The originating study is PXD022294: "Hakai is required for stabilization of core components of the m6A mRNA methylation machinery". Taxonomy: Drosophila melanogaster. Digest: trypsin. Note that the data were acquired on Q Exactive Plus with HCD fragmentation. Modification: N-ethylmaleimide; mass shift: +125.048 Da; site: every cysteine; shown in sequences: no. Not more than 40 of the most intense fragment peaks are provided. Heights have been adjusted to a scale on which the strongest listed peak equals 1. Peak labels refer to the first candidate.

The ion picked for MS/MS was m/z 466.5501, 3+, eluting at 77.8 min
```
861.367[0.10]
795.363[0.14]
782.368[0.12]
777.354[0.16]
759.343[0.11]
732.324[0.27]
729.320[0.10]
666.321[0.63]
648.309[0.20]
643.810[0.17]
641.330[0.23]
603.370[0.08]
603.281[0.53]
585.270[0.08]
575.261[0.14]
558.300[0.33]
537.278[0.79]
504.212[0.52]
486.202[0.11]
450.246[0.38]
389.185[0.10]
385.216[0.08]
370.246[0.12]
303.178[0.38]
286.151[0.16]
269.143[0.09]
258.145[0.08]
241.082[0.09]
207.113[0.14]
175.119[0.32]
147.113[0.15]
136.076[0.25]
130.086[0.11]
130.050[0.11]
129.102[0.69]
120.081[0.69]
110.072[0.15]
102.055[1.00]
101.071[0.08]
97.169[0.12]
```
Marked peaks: 175.12 is y_1 +R | 303.18 is y_2 +Q | 450.25 is y_3 +F | 537.28 is y_4 +S | 269.14 is y_4(2+) | 666.32 is y_5 +E | 795.36 is y_6 +E | 389.19 is b_3 +KME | 504.21 is b_4 +D | 603.28 is b_5 +V | 732.32 is b_6 +E | 861.37 is b_7 +E | 286.15 is y_2-NH3 | 648.31 is y_5-H2O | 777.35 is y_6-H2O | 486.20 is b_4-H2O | 585.27 is b_5-H2O | 101.07 is immonium Q | 102.06 is immonium E | 120.08 is immonium F
ID: KMEDVEESFQR
Confidence: secure
Other contenders: none in contention
Chemical formula: C58H92N16O22S
Precursor mass error: -0.6 ppm
Matched intensity: 67%
Species: Drosophila melanogaster